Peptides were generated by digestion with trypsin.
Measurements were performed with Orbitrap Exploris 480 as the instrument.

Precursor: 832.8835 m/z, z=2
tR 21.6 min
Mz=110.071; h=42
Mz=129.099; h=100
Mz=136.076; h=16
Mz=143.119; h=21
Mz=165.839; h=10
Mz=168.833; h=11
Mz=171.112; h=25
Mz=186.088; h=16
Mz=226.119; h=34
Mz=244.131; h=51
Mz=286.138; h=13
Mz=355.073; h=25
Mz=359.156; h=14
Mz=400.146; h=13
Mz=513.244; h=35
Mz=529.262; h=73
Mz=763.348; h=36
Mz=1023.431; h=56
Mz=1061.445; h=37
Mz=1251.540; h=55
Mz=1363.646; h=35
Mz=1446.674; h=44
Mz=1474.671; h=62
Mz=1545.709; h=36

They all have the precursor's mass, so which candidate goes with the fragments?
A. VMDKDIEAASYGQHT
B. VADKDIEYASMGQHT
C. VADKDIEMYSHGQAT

C (VADKDIEMYSHGQAT). Looking at matched b and y ions, we get 2 for A, 6 for B and 9 for C.

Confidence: 99%
Labelled peaks:
529.262	b5
1474.671	b13
1023.431	y9
1251.540	y11
244.131	internal DK
1446.674	a13
110.071	immonium H
763.348	y7
1545.709	b14
513.244	y5
171.112	b2
143.119	a2
136.076	immonium Y
186.088	internal GQ
359.156	y4-NH3
286.138	b3